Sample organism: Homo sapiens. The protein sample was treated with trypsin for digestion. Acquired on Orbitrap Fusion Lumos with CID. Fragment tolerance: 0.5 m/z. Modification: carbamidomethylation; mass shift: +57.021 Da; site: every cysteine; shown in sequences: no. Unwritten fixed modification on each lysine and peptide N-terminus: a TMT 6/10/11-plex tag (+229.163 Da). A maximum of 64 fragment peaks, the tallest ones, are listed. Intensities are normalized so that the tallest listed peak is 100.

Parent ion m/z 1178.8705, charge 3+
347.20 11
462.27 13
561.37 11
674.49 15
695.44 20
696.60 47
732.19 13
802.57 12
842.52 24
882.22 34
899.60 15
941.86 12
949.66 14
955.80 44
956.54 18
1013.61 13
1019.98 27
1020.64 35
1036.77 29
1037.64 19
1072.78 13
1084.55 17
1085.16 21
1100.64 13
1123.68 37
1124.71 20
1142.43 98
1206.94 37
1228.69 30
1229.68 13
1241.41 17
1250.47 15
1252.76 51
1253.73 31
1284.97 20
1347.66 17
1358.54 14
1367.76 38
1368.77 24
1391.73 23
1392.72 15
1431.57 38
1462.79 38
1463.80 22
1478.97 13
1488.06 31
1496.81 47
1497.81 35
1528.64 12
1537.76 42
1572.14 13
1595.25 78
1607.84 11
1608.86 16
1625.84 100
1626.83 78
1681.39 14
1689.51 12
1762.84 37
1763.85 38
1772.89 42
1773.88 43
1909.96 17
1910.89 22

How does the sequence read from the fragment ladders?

Charge 3+ and m/z 1178.8705 put the neutral mass of the precursor at 3533.590 Da.

Here is the y series, read from the C-terminus and starting from water plus a proton (19.018):
y? 347.20: +328.18 = a gap (residues unknown)
y? 462.27: +115.07 = D
y? 561.37: +99.10 = V
y? 674.49: +113.12 = L/I
y? 802.57: +128.08 = Q
y? 949.66: +147.09 = F
y? 1036.77: +87.11 = S
y? 1123.68: +86.91 = S
y? 1252.76: +129.08 = E
y? 1367.76: +115.00 = D
y? 1496.81: +129.05 = E
y? 1762.84: +266.03 = perhaps E + H (order unknown)
Last y -> MH+ (whole peptide): 1771.76 = a gap (residues unknown)

Start at 1.007 (a proton) and follow the b series from the N-terminus:
b? 695.44: +694.43 = a gap (residues unknown)
b? 842.52: +147.08 = F
b? 899.60: +57.08 = G
b? 956.54: +56.94 = G
b? 1013.61: +57.07 = G
b? 1100.64: +87.03 = S
b? 1228.69: +128.05 = Q
b? 1391.73: +163.04 = Y
b? 1462.79: +71.06 = A
b? 1772.89: +310.10 = perhaps F + Y, or M(+15.99) + Y (order unknown)

Result: [694.43]FGGGSQYA[310.10][266.03]EDESSFQLVD[328.18], incomplete where a mass is shown. I and L are not distinguished.

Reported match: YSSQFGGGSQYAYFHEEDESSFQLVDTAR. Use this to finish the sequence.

The gap of 694.43 is [+229.1629]-YSSQ, calculated 694.349.
The gap of 310.10 is YF, calculated 310.132.
The gap of 266.03 is HE, calculated 266.102.
The gap of 328.18 is TAR, calculated 328.186.
Peptide mass: 3533.585 Da (calculated).

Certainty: confident, 99%
Annotated peaks:
347.20 → y3
462.27 → y4
561.37 → y5
674.49 → y6
695.44 → b4
696.60 → b11++
732.19 → b12++
802.57 → y7
842.52 → b5
882.22 → y15++
899.60 → b6
949.66 → y8
955.80 → y16++ or b15++
956.54 → b7
1013.61 → b8
1019.98 → b16++
1036.77 → y9
1037.64 → y9 13C
1072.78 → y18++
1084.55 → b17++
1100.64 → b9
1123.68 → y10
1124.71 → y10 13C
1142.43 → b18++
1206.94 → b19++
1228.69 → b10
1229.68 → b10 13C
1250.47 → b20++
1252.76 → y11
1253.73 → y11 13C
1367.76 → y12
1368.77 → y12 13C
1391.73 → b11
1392.72 → b11 13C
1431.57 → b23++
1462.79 → b12
1463.80 → b12 13C
1478.97 → b24-H2O++
1488.06 → b24++
1496.81 → y13
1497.81 → y13 13C
1572.14 → y28++
1607.84 → b13-H2O or y14-H2O
1608.86 → b13-NH3
1625.84 → y14 or b13
1762.84 → y15
1763.85 → y15 13C
1772.89 → b14
1773.88 → b14 13C
1909.96 → y16 or b15